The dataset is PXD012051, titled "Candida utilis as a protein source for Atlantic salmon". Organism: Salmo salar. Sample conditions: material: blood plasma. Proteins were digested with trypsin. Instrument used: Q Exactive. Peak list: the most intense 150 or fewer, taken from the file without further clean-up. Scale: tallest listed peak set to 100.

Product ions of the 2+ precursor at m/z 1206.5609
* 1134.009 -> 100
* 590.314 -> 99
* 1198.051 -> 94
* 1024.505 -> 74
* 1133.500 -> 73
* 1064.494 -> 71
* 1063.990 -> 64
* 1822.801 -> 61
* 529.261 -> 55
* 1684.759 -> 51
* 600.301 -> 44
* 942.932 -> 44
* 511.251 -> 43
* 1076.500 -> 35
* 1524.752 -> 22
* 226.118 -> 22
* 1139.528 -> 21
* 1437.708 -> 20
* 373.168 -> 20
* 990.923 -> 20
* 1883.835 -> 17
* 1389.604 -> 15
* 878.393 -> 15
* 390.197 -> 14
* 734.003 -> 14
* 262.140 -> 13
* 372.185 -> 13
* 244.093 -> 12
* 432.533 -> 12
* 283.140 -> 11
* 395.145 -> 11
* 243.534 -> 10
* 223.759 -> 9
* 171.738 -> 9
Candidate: LGDKDAQC[Carbamidomethyl]SGLQDRYDSLQDK [0.99]
Calculated mass: 2411.1023 Da | Precursor error: +2.0 ppm | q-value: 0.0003 | Taxon: Salmo salar | Measured neutral mass: 2411.107 Da | Order not shown by the fragments: L1-D3, K4-D5, C8-S9, G10-Q12, R14-D16, S17-L18
Ions assigned:
- 1134.009: b_20++ isotope
- 590.314: y_5+
- 1198.051: precursor-NH3++
- 1024.505: y_8+
- 1133.500: b_20++
- 1064.494: y_18++ isotope
- 1063.990: y_18++
- 1822.801: b_16+
- 529.261: b_5+
- 1684.759: y_14+
- 600.301: b_6+
- 511.251: b_5-H2O+
- 1139.528: y_9+
- 1437.708: y_12+
- 373.168: y_3-NH3+
- 1883.835: y_16+
- 390.197: y_3+
- 262.140: y_2+
- 372.185: y_3-H2O+
- 244.093: internal-QD